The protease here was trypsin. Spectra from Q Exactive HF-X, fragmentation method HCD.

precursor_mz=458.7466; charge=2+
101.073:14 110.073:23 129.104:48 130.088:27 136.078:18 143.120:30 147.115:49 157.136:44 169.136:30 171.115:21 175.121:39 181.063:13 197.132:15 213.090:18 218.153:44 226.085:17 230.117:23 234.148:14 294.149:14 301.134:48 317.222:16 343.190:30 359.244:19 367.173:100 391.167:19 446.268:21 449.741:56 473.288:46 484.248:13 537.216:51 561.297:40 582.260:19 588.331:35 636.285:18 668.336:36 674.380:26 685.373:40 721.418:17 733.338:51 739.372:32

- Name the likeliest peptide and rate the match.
  QNLDEVAK
How sure: 99%

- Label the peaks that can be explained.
  147.115 y1, 218.153 y2, 317.222 y3, 446.268 y4, 561.297 y5, 674.380 y6, 129.104 y1-H2O, 130.088 y1-NH3, 226.085 b2-NH3, 582.260 b5-H2O, 101.073 a1, 449.741 precursor-H2O++